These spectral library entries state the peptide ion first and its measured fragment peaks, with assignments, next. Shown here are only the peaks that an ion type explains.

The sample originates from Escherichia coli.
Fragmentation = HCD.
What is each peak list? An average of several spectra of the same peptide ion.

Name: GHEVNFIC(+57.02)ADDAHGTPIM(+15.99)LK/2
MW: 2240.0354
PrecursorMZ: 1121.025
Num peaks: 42
110.071 25 H immonium
120.081 4 F immonium
129.102 10 y1-H2O
147.113 9 y1
167.093 25 a2
183.150 6 int(PI-CO)
195.088 84 b2
211.145 6 int(PI)
214.120 5 int(VN)
256.130 3 int(GTP)
260.198 4 y2
262.119 4 int(NF)
267.110 6 int(HE)
296.136 10 a3
306.120 12 b3-H2O
324.130 100 b3
343.162 4 int(EVN)
343.233 10 y3-CH4SO
358.179 11 int(PIM(+15.99))
366.181 4 int(HEV)
395.204 6 a4
407.230 9 y3
423.198 20 b4
492.223 3 int(FIC(+57.02)A)
509.249 4 a5
520.213 8 b5-NH3
537.242 15 b5
553.372 16 y5-CH4SO
617.373 14 y5
654.424 4 y6-CH4SO
656.320 4 a6
667.291 4 b6-NH3
684.312 16 b6
685.326 6 b6 13C
711.440 8 y7-CH4SO
775.437 6 y7
780.367 4 b7-NH3
797.397 4 b7
848.498 6 y8-CH4SO
912.509 3 y8
1034.576 6 y10-CH4SO
1380.673 7 y13-CH4SO
Confidence in the match: near certain

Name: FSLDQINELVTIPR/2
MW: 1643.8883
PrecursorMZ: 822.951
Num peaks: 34
101.071 13 Q immonium
120.081 42 F immonium
175.119 25 y1
185.165 6 int(LV-CO)
207.113 17 a2
213.160 6 int(LV)
217.098 8 b2-H2O
228.135 13 int(IN)
229.118 10 int(LD)
235.108 27 b2
242.150 7 int(QI)
243.134 7 int(EL)
255.146 9 y2-NH3
272.172 90 y2
316.150 9 int(SLD)
330.182 18 b3-H2O
385.256 19 y3
444.210 7 int(SLDQ)
463.219 17 b4
486.304 51 y4
573.266 8 b5-H2O
574.254 6 b5-NH3
585.376 34 y5
591.277 11 b5
686.352 10 b6-H2O
698.458 31 y6
704.362 8 b6
827.503 21 y7
941.542 100 y8
1054.623 48 y9
1165.659 9 y10-NH3
1182.676 22 y10
1280.685 6 y11-NH3
1297.714 30 y11
Confidence in the match: near certain

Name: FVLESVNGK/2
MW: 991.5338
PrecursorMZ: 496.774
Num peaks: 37
72.081 30 V immonium
84.045 2 E-H2O immonium
84.081 5 K-NH3 immonium
86.097 58 L/I immonium
87.056 1 N immonium
102.055 2 E immonium
120.081 100 F immonium
129.102 7 y1-H2O
130.086 3 y1-NH3
147.113 6 y1
185.165 3 int(VL-CO)
186.124 1 y2-H2O
187.107 2 y2-NH3
189.087 1 int(ES-CO)
204.134 7 y2
213.160 2 int(VL)
215.139 6 int(LE-CO)
217.082 1 int(ES)
219.149 93 a2
243.134 7 int(LE)
247.144 27 b2
301.150 8 y3-NH3
312.155 4 int(LES-H2O)
318.177 19 y3
330.165 4 int(LES)
360.227 1 b3
400.219 2 y4-NH3
417.245 4 y4
486.267 1 y5-H2O
487.251 2 y5-NH3
504.277 19 y5
615.309 3 y6-H2O
633.320 14 y6
728.393 1 y7-H2O
729.378 2 y7-NH3
746.403 26 y7
845.473 2 y8
Confidence in the match: near certain

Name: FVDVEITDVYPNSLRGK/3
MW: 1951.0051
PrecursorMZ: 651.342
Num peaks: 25
136.076 40 Y immonium
147.113 12 y1
186.125 6 y2-H2O
187.108 33 y2-NH3
219.150 87 a2
247.145 21 b2
314.173 16 int(VDV)
316.151 9 int(TDV)
344.146 36 int(DVE)
362.171 23 b3
386.229 13 y7^2
457.231 9 int(DVEI)
459.210 8 int(EITD)
467.759 6 y8^2
560.355 5 y5
625.331 10 y11^2
746.394 7 y13^2
754.422 6 y7-NH3
771.450 100 y7
853.444 8 y15^2
934.512 49 y8
1033.583 19 y9
1148.610 21 y10
1249.657 36 y11
1362.735 7 y12
Confidence in the match: near certain

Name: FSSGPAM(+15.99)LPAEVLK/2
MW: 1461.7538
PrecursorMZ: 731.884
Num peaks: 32
102.055 8 E immonium
120.081 100 F immonium
129.102 34 y1-H2O
130.086 23 y1-NH3
147.113 37 y1
207.113 18 a2
217.097 12 b2-H2O
224.104 5 int(SGP-H2O)
226.119 12 int(GPA)
235.107 8 b2
242.114 6 int(SGP)
260.197 19 y2
298.139 24 int(PAE)
300.157 4 int(AEV)
304.130 5 b3-H2O
313.154 4 int(SGPA)
316.133 15 int(PAM(+15.99))
359.267 7 y3
373.155 5 int(GPAM(+15.99))
397.209 24 int(PAEV)
411.225 6 int(LPAE)
488.310 5 y4
510.811 5 y10-CH4SO^2
542.811 6 y10^2
656.398 51 y6
769.482 15 y7
852.523 8 y8-CH4SO
916.525 7 y8
923.560 8 y9-CH4SO
987.559 8 y9
1020.617 4 y10-CH4SO
1104.511 12 b11
Confidence in the match: near certain